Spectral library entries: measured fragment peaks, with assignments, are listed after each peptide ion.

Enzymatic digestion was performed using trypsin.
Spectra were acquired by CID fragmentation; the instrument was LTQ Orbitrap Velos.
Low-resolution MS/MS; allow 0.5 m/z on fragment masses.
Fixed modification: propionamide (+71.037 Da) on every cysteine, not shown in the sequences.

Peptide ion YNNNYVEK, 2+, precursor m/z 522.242
233.02[10%]
258.08[8%] y(2)-18
261.00[13%] b(2)-17
262.06[4%]
276.10[15%] y(2)
277.13[4%]
278.07[26%] b(2)
282.05[4%]
284.06[3%]
375.18[17%] y(3)
376.12[3%] y(3) M+1
392.25[4%] b(3)
407.51[4%]
440.67[5%]
482.61[4%]
487.45[4%]
488.35[3%]
490.22[4%]
491.34[5%]
492.44[3%]
496.55[15%]
497.36[3%]
499.59[5%]
500.48[3%]
502.36[8%]
503.64[4%]
504.58[30%]
505.36[85%]
506.18[12%] b(4)
507.05[5%] b(4) M+1
510.62[4%]
513.05[37%] prec-18^2+
513.79[93%]
538.28[14%] y(4)
539.33[3%] y(4) M+1
545.93[3%]
581.40[12%]
582.37[3%]
635.19[5%]
637.91[7%]
652.29[25%] y(5)
653.34[6%] y(5) M+1
669.34[5%] b(5)
681.56[5%]
717.32[6%]
734.38[8%]
735.30[3%]
749.40[7%] y(6)-17
750.46[5%]
751.41[7%]
766.36[100%] y(6)
767.40[24%] y(6) M+1
768.40[6%]
771.47[4%]
827.49[6%]
828.53[4%]
845.14[4%]
863.36[13%] y(7)-17
864.39[6%] y(7)-17 M+1
880.40[34%] y(7)
881.39[11%] y(7) M+1
891.30[14%]
892.47[5%]
897.46[4%] b(7)
Probability correct: 0.99

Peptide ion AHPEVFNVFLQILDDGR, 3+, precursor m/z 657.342
399.87[6%]
462.18[35%] y(4)
465.27[6%] y(8)^2+
510.19[6%]
521.19[10%] b(9)^2+
563.65[6%]
575.27[40%] y(5)
577.73[21%] b(10)^2+
598.00[6%]
607.42[10%]
608.52[21%]
609.44[14%]
611.45[6%]
622.57[6%]
623.56[11%]
624.66[11%]
633.45[8%]
634.44[7%]
638.64[6%]
639.37[24%]
640.48[9%]
641.82[30%] b(11)^2+
642.42[6%]
647.56[6%]
680.66[12%]
681.49[6%]
684.34[8%]
688.38[23%] y(6)
689.71[12%]
698.47[79%] b(12)^2+
715.34[6%]
720.77[8%]
721.49[12%]
722.37[6%]
730.59[6%]
741.05[10%]
752.43[14%]
753.63[29%]
754.83[66%] b(13)^2+
755.62[13%]
773.38[100%]
774.39[12%]
775.61[6%]
797.17[90%]
797.91[12%]
799.32[7%]
812.41[14%] b(14)^2+
816.47[15%] y(7)
818.86[7%]
819.77[16%]
830.17[9%]
868.28[14%]
868.91[16%]
870.14[8%]
872.57[8%]
875.62[7%]
876.55[15%]
894.45[13%] b(8)
898.77[6%]
902.64[6%]
929.57[8%] y(8)
1038.30[7%]
1041.57[11%] b(9)
1154.70[6%] b(10)
Probability correct: 0.99

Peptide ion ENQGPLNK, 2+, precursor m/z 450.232
147.08[9%] y(1)
186.09[6%]
225.98[13%] b(2)-18
244.07[8%]
261.12[24%] y(2)
272.17[10%]
325.28[5%]
326.19[4%]
328.61[15%] y(6)^2+
343.25[36%]
344.15[7%]
346.03[4%]
354.13[21%] b(3)-18
363.05[11%]
363.78[5%]
371.81[49%]
372.84[5%]
382.28[5%]
386.01[7%]
400.32[62%]
401.27[8%]
406.14[7%]
409.94[5%]
411.17[24%] b(4)-18
412.22[5%]
414.39[6%]
415.14[4%]
418.03[6%]
420.46[5%]
423.54[9%]
424.20[14%]
425.08[5%]
428.14[7%]
429.98[9%]
431.12[9%]
432.51[99%]
433.23[20%]
434.11[56%]
437.60[4%]
441.01[100%] prec-18^2+
441.91[47%]
443.03[7%]
471.28[27%] y(4)
499.34[23%]
528.35[51%] y(5)
529.39[8%] y(5) M+1
556.30[29%]
557.42[9%]
593.37[8%]
604.26[7%]
614.37[42%]
615.41[11%]
621.38[20%]
622.42[5%]
628.36[12%]
639.44[8%]
656.31[14%] y(6)
735.47[5%]
742.52[5%]
752.46[17%]
753.50[8%]
772.49[5%]
799.47[10%]
800.60[4%]
Probability correct: 0.99

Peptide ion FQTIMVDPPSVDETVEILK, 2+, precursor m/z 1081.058
359.18[2%] b(3)-18
427.30[2%]
445.36[2%]
472.22[3%] b(4)-18
490.30[3%] b(4)
560.25[2%]
574.24[3%]
589.35[2%]
603.33[4%] b(5)-18
604.33[1%]
621.32[2%] b(5)
663.92[3%] y(12)^2+
702.48[9%] y(6)
703.49[4%]
704.44[2%]
720.38[5%] b(6)
721.46[1%] b(6) M+1
807.19[1%]
817.37[10%] b(7)-18
818.40[4%]
835.39[19%] b(7)
836.37[7%]
837.46[2%]
943.83[1%]
945.80[1%]
946.69[4%] y(8)
947.58[1%] y(8) M+1
995.31[2%]
1037.07[1%]
1045.78[1%]
1063.74[1%]
1067.30[2%]
1132.72[1%]
1144.06[1%]
1180.76[1%]
1198.82[1%]
1209.37[1%]
1215.68[2%] b(11)
1216.69[1%] b(11) M+1
1229.66[7%] y(11)
1230.82[4%] y(11) M+1
1294.43[10%]
1295.36[3%]
1309.84[2%]
1326.74[100%] y(12)
1327.72[61%] y(12) M+1
1328.75[12%]
1344.34[6%]
1417.75[2%]
1441.74[38%] y(13)
1442.78[27%] y(13) M+1
1443.84[4%]
1491.94[1%]
1540.90[11%] y(14)
1541.83[6%] y(14) M+1
1542.90[1%]
1660.90[1%]
1671.84[9%] y(15)
1672.92[7%] y(15) M+1
1673.82[1%]
1785.08[2%] y(16)
1785.97[1%] y(16) M+1
1885.95[1%]
1886.88[1%]
Probability correct: 0.99

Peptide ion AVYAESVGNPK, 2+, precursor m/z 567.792
226.06[6%] y(2)-18
244.11[29%] y(2)
289.17[6%]
334.18[14%] b(3)
341.18[6%] y(3)-17
358.20[59%] y(3)
372.26[13%]
405.14[15%] b(4)
413.44[7%]
415.13[50%] y(4)
428.26[11%]
449.51[7%]
450.96[14%]
467.48[6%]
473.59[6%]
482.07[6%]
482.78[100%] y(9)^2+
490.51[5%]
491.45[6%]
492.57[6%]
503.29[7%]
514.30[21%] y(5)
517.44[6%]
532.04[8%]
533.10[6%]
534.25[23%] b(5)
535.54[5%]
540.52[11%]
549.56[19%]
550.37[18%]
555.48[6%]
558.16[39%]
558.95[61%] prec-18^2+
596.64[6%]
601.33[36%] y(6)
605.45[8%]
620.53[6%]
621.32[12%] b(6)
656.35[10%]
673.75[11%]
674.53[6%]
702.32[24%] b(7)-18
705.37[10%]
706.38[15%]
715.50[6%]
716.53[6%]
720.50[15%] b(7)
730.49[45%] y(7)
759.36[23%] b(8)-18
777.42[49%] b(8)
778.43[6%] b(8) M+1
801.50[37%] y(8)
818.44[9%]
843.55[6%]
855.51[5%]
856.51[6%]
873.42[11%] b(9)-18
874.49[9%]
891.44[58%] b(9)
892.41[9%] b(9) M+1
932.54[12%]
933.49[15%]
964.53[55%] y(9)
965.59[7%] y(9) M+1
Probability correct: 0.99